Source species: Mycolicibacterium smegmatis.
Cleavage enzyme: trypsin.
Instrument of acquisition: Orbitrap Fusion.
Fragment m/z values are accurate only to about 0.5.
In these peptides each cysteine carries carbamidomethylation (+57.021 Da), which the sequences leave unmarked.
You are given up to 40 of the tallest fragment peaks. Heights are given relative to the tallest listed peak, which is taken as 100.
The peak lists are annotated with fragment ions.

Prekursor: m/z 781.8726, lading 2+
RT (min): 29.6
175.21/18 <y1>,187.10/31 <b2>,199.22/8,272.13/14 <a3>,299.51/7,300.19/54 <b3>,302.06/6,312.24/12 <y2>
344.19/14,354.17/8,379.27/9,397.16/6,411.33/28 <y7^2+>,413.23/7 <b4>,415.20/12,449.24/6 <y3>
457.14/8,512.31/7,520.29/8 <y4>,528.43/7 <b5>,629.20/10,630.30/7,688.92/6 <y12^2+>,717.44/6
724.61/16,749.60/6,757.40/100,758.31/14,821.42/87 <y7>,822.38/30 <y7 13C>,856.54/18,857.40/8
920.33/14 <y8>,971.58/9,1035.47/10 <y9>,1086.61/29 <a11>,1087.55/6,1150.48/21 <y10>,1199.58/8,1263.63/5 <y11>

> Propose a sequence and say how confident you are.
1. GELIDDVPGM(+15.99)AHHR [almost certain]

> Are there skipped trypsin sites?
None.

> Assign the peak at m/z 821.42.
m/z: 821.42 | Ion: y7 | Description: the last 7 residues (PGMAHHR), charge 1+

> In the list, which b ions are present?
b2, b3, b4 and b5.